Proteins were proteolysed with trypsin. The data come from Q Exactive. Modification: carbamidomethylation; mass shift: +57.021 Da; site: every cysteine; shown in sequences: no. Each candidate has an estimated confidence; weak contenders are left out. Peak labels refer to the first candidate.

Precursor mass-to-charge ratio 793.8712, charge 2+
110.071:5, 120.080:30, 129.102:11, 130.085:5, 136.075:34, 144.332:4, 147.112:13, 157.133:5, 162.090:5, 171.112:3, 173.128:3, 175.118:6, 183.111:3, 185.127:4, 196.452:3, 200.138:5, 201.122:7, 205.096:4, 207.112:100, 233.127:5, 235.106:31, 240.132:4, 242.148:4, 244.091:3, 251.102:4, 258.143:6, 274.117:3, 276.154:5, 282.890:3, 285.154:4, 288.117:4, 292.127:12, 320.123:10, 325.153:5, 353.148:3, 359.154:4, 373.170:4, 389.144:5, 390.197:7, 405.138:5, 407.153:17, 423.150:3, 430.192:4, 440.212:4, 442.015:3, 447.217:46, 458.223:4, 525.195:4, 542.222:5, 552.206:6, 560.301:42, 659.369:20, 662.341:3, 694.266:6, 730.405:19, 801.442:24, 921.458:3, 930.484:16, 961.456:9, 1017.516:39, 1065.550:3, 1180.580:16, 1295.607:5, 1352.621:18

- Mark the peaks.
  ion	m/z
y1	147.11
y2	276.15
y3	390.20
y4	447.22
y5	560.30
y6	659.37
y7	730.41
y8	801.44
y9	930.48
y10	1017.52
y11	1180.58
y12	1295.61
y13	1352.62
b2	235.11
b3	292.13
b4	407.15
y1-18	129.10
y1-17	130.09
y2-18	258.14
y3-17	373.17
y4-17	430.19
b3-18	274.12
b4-18	389.14
b5-18	552.21
a2	207.11
internal AV	171.11
internal FG	205.10
internal AAV	242.15
internal NE	244.09
internal YS	251.10
internal IGN	285.15
internal SEA	288.12
internal FGD	320.12
internal SEAA	359.15
internal GDYS	423.15
imm(F)	120.08
imm(Y)	136.08

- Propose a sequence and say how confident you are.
  SFGDYSEAAVIGNEK - secure, 99%

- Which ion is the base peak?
  The ion a2 accounts for m/z 207.112: the first 2 residues (SF), charge 1+, minus CO.

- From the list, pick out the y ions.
  y1, y2, y3, y4, y5, y6, y7, y8, y9, y10, y11, y12 and y13.

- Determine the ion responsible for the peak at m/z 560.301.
  Identity of m/z 560.301: y5 - the last 5 residues (IGNEK), charge 1+.